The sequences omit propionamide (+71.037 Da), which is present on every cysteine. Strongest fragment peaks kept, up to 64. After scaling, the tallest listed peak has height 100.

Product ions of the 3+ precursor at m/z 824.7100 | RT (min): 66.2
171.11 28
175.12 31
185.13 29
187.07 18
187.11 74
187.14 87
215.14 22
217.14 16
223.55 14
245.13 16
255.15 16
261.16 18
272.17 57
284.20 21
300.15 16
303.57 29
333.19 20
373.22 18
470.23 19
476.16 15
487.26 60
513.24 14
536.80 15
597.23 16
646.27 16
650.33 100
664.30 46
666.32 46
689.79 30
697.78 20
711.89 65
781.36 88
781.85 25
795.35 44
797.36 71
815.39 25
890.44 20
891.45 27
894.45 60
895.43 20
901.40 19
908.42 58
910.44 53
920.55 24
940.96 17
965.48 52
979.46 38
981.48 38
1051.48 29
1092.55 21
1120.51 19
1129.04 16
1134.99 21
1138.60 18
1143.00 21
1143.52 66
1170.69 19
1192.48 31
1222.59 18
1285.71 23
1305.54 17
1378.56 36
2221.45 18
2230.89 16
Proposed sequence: SVGQYDNHGSFGELALM[+15.9949]YNTPR (secure, 99%)
Chemical formula: C107H158N30O36S | Matched intensity: 36% | Bond coverage: 10 of 21 | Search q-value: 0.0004 | From protein: cAMP-dependent protein kinase type II-alpha regulatory subunit (PRKAR2A, P00515) | Position in protein: 193-214 | Protein's organism: Bos taurus | Observed mass: 2471.108 Da
Peaks accounted for: 650.33 is y(5); 187.11 is b(2); 797.36 is y(6); 1143.52 is y(20)^2; 487.26 is y(4); 272.17 is y(2); 910.44 is y(7); 981.48 is y(8); 1378.56 is b(13); 175.12 is y(1); 689.79 is b(13)^2; 781.85 is b(15)^2; 1134.99 is y(20)-NH3^2; 470.23 is y(4)-NH3; 373.22 is y(3); 300.15 is internal-GEL; 255.15 is y(2)-NH3

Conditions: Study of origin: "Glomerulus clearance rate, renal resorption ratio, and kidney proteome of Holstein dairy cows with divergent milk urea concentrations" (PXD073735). The sample was obtained from Bos taurus. Recorded for this sample: strain: German Holstein; material: kidney cortex and medulla; medium: total mixed ration, 15% crude protein. Proteins were proteolysed with trypsin. Analysis was carried out on Q Exactive HF.